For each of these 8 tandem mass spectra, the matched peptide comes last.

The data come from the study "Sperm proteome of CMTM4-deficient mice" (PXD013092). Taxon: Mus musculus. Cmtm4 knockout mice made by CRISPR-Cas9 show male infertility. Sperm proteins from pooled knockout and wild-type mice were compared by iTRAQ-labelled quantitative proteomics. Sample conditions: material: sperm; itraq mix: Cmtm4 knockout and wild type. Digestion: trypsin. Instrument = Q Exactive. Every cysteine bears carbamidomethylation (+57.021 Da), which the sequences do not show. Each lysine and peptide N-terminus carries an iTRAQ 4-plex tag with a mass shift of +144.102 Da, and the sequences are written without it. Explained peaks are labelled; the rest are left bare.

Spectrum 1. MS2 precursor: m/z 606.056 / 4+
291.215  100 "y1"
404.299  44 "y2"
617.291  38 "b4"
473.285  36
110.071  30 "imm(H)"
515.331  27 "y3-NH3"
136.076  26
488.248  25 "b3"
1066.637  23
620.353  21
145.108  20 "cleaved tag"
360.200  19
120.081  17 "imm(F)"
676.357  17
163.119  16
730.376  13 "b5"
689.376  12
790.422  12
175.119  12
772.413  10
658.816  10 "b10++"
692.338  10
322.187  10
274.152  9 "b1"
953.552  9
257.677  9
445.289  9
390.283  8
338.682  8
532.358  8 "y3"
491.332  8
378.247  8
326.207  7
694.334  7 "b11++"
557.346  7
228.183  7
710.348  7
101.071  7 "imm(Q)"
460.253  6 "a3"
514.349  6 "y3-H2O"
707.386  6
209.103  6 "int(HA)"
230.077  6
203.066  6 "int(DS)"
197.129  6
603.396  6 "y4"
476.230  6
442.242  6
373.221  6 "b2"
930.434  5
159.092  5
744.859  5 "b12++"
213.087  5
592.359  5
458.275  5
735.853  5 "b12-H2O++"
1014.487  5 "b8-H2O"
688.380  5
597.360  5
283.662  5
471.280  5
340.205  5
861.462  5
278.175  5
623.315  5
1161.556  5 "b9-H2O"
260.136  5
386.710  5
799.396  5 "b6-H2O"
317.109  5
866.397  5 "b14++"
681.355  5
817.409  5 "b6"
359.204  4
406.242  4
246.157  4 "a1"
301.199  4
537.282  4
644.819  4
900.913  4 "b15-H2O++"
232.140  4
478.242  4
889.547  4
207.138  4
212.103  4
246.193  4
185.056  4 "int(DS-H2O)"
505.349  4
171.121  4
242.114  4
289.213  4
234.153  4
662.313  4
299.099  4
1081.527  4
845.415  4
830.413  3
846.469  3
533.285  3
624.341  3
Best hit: EVDELSQSFHATQDSAQLK
Confidence: 99%
Matched intensity: 46%
Measured neutral mass: 2420.195 Da
Residues whose order the peaks leave open: Q7-H10, Q13-D14

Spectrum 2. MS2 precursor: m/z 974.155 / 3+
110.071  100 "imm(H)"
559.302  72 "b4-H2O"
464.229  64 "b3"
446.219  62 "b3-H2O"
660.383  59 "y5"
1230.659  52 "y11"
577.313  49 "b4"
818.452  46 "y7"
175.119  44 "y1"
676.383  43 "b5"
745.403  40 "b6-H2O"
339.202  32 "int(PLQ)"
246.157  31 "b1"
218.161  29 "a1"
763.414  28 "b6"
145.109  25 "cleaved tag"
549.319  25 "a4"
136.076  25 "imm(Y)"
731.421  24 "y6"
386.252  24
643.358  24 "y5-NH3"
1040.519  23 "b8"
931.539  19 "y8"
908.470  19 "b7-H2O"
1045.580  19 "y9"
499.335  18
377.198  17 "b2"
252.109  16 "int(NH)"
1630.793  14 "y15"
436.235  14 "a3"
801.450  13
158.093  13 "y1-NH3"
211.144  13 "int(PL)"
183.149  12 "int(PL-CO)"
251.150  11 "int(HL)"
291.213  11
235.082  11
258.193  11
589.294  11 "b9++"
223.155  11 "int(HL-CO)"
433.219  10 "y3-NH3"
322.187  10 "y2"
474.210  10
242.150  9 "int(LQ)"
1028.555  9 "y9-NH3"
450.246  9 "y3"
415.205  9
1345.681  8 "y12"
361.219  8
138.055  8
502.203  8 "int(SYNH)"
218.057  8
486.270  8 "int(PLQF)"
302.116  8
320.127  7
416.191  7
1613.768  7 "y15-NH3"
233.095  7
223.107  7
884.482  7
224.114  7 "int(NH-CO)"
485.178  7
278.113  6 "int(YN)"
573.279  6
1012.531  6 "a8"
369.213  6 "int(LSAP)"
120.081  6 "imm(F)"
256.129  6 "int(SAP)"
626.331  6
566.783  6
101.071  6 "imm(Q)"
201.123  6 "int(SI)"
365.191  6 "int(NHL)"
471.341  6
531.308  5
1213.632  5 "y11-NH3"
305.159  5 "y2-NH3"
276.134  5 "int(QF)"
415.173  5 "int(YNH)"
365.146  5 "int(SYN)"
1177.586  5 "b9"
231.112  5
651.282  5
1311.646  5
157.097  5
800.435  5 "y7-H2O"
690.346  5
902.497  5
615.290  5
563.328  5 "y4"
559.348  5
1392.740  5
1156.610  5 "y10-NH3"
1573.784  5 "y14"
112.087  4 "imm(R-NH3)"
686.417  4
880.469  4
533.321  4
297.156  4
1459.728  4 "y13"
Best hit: TMSIVSYNHLGNNDGQNLSAPLQFR
Confidence: 99%
Matched intensity: 83%
Measured neutral mass: 2919.443 Da
Residues whose order the peaks leave open: Y7-N8, G15-Q16

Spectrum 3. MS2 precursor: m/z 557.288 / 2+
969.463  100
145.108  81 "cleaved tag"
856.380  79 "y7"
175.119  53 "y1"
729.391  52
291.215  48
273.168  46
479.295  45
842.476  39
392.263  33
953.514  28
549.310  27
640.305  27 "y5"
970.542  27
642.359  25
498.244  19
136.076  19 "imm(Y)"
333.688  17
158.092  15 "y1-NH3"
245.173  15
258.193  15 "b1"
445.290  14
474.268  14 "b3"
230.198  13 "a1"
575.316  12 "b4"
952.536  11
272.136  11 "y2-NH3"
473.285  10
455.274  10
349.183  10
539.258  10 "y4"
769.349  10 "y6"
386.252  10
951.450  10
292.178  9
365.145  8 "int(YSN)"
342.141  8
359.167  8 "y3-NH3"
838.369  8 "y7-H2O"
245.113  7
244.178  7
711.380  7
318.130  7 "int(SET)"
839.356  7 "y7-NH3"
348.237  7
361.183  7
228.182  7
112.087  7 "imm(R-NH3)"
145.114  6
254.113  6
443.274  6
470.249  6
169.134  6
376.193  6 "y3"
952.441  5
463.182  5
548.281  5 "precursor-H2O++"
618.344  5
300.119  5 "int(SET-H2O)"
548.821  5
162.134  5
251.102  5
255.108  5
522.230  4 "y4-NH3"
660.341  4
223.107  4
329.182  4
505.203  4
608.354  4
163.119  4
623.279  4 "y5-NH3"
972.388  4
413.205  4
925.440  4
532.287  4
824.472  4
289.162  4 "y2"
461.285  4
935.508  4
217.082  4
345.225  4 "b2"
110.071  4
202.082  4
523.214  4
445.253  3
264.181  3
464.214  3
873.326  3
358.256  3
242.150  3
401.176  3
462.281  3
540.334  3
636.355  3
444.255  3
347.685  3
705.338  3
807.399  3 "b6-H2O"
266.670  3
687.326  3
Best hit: LSETYSNR
Confidence: 99%
Matched intensity: 34%
Measured neutral mass: 1112.561 Da
Residues whose order the peaks leave open: none

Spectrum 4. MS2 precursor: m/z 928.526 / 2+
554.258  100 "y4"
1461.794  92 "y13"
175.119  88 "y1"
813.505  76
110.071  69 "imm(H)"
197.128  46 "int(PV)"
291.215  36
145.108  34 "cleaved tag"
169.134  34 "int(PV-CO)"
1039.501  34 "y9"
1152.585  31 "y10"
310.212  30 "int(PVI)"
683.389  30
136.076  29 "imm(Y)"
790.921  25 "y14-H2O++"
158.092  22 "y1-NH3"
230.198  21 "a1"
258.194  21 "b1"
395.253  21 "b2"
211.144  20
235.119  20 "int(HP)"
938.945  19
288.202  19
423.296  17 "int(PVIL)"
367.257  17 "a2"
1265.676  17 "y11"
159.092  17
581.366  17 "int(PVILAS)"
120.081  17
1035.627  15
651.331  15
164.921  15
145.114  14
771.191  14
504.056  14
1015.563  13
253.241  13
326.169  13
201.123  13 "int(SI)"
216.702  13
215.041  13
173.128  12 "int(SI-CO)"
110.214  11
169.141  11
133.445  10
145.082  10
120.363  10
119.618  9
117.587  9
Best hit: LHPVILASIVDSYER
Confidence: 99%
Matched intensity: 64%
Measured neutral mass: 1855.037 Da
Residues whose order the peaks leave open: P3-V4, A7-D11, S12-E14

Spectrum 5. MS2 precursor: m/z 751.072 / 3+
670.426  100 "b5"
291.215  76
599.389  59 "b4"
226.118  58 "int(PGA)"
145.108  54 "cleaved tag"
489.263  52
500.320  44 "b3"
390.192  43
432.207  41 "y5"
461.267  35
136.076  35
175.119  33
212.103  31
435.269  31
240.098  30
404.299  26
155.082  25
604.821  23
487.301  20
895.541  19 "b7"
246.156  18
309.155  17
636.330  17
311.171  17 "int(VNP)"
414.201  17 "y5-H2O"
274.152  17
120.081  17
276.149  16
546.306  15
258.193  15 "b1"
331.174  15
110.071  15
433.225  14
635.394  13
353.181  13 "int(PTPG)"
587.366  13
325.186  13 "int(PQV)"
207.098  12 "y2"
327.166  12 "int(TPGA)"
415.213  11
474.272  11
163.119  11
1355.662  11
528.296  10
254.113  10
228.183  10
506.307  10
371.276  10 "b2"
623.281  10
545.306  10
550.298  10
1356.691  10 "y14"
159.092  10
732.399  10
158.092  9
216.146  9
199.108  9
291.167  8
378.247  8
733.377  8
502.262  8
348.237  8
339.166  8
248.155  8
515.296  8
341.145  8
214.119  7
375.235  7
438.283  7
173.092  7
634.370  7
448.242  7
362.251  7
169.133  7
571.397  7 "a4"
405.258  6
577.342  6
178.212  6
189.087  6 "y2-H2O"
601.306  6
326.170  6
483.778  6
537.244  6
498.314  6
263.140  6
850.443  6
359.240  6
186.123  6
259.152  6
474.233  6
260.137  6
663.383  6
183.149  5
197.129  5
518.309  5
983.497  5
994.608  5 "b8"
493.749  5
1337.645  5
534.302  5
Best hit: IIEVAPQVATQNVNPTPGATS
Confidence: 90%
Matched intensity: 32%
Measured neutral mass: 2250.194 Da
Residues whose order the peaks leave open: P6-Q7, A9-T16, P17-A19, T20-S21

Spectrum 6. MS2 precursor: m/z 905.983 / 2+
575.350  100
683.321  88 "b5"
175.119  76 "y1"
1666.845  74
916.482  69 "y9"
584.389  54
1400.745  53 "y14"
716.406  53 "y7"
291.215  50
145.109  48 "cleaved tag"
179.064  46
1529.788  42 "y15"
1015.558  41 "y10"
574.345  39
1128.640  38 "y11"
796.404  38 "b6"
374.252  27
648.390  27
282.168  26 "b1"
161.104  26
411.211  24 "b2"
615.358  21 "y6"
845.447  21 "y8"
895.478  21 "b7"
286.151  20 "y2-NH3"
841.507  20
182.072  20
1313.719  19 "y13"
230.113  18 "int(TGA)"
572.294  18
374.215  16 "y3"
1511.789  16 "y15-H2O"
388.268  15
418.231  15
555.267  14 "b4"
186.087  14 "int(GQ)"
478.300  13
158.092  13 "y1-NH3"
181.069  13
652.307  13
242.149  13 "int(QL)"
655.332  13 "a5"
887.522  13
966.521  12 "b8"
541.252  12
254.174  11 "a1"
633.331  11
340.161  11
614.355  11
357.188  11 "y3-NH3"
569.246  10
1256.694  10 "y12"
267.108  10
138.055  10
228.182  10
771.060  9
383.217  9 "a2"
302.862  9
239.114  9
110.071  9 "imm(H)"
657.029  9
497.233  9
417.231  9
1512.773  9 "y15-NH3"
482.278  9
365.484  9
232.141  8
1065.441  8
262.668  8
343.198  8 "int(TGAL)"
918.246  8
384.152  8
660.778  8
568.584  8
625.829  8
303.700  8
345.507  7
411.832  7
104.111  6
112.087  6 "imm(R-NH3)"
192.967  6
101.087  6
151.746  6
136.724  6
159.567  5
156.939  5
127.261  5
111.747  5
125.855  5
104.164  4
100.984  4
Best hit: HESGQLVAETGALAQR
Confidence: 99%
Matched intensity: 50%
Measured neutral mass: 1809.951 Da
Residues whose order the peaks leave open: G11-L13, A14-Q15

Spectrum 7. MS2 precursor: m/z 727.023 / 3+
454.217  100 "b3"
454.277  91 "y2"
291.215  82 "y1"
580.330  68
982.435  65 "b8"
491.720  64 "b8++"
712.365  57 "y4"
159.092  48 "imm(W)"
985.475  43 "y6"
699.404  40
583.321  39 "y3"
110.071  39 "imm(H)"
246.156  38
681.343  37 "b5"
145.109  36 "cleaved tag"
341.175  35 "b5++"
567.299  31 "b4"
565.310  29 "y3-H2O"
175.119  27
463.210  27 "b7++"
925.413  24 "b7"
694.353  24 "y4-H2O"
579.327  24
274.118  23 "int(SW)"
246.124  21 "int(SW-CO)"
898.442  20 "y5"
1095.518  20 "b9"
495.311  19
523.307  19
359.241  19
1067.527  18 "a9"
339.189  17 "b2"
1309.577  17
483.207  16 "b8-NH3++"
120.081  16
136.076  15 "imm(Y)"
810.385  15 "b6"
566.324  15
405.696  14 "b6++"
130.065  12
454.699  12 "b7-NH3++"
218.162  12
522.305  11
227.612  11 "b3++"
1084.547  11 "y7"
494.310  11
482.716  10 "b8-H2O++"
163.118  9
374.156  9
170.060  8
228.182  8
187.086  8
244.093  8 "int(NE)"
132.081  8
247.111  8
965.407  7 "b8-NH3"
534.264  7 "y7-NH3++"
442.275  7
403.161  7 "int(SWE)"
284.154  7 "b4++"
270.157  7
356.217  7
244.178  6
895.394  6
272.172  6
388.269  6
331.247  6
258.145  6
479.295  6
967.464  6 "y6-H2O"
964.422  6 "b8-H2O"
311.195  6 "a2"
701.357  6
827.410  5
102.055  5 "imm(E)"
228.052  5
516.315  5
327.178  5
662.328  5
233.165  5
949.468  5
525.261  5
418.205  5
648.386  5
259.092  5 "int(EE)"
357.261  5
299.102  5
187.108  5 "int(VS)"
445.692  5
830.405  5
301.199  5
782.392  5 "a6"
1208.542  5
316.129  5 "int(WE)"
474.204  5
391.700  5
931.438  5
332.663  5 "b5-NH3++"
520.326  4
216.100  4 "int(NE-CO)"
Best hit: GHDLNEDGLVSWEEYK
Confidence: 99%
Matched intensity: 67%
Measured neutral mass: 2178.047 Da
Residues whose order the peaks leave open: G1-H2

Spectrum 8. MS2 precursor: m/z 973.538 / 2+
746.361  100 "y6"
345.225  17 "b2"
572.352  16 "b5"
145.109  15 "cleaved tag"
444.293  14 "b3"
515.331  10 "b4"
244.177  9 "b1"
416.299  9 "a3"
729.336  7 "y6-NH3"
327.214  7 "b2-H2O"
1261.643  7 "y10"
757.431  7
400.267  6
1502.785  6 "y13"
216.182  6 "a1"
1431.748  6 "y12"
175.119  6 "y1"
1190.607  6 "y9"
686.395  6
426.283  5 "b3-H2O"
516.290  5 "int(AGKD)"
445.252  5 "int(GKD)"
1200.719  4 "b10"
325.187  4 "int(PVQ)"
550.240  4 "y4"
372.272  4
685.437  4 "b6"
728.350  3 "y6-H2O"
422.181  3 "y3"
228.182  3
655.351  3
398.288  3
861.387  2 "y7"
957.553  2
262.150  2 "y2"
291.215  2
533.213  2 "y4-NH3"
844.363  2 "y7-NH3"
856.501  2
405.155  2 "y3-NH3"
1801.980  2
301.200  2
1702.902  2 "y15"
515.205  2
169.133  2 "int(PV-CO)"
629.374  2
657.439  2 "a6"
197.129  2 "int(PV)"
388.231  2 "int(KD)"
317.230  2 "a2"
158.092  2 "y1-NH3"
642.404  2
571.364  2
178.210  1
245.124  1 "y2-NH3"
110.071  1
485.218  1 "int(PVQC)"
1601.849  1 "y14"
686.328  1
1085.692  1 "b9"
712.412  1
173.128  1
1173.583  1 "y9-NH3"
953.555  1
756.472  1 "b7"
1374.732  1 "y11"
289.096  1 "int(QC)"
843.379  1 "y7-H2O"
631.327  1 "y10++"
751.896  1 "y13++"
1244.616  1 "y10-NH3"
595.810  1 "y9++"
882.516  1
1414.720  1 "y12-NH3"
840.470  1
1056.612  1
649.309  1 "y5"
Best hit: VTVAGLAGKDPVQCSR
Confidence: 99%
Matched intensity: 84%
Measured neutral mass: 1945.061 Da
Residues whose order the peaks leave open: G8-K9